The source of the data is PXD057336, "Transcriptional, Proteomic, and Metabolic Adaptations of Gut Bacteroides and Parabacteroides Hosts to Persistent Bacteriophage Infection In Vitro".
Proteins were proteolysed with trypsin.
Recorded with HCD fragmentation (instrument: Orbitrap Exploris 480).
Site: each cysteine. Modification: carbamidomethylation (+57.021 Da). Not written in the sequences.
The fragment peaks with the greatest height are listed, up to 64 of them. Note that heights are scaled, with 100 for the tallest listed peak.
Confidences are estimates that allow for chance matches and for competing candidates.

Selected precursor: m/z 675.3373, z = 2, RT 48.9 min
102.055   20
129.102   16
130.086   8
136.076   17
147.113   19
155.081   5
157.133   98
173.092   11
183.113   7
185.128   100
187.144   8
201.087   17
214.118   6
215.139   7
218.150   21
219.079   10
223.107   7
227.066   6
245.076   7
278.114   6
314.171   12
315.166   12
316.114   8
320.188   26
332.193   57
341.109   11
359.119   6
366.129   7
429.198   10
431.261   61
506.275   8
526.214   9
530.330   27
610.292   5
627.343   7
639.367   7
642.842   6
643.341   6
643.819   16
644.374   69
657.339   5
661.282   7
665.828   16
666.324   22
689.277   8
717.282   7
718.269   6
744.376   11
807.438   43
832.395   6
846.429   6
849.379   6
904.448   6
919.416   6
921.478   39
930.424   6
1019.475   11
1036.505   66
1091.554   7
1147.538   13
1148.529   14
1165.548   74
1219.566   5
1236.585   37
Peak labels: 147.113 is y1 +K, 218.150 is y2 +A, 332.193 is y3 +N, 431.261 is y4 +V, 530.330 is y5 +V, 644.374 is y6 +N, 807.438 is y7 +Y, 921.478 is y8 +N, 1036.505 is y9 +D, 1165.548 is y10 +E, 1236.585 is y11 +A, 185.128 is b2 +LA, 314.171 is b3 +E, 429.198 is b4 +D, 919.416 is b8, 129.102 is y1-18, 130.086 is y1-17, 315.166 is y3-17, 627.343 is y6-17, 904.448 is y8-17, 1019.475 is y9-17, 1147.538 is y10-18, 1148.529 is y10-17, 1219.566 is y11-17, 526.214 is b5-17, 689.277 is b6-17, 157.133 is a2, 173.092 is int AE-28, 201.087 is int AE, 214.118 is int NV, 227.066 is int ED-18, 245.076 is int ED, 278.114 is int NY, 316.114 is int AED, 341.109 is int EDN-18, 359.119 is int EDN, 102.055 is immonium E, 136.076 is immonium Y
Match: LAEDNYNVVNAK
Estimated probability: 0.99
PTMs: none | Chemical formula: C58H92N16O21 | Matched intensity: 81% | Observed mass: 1348.660 Da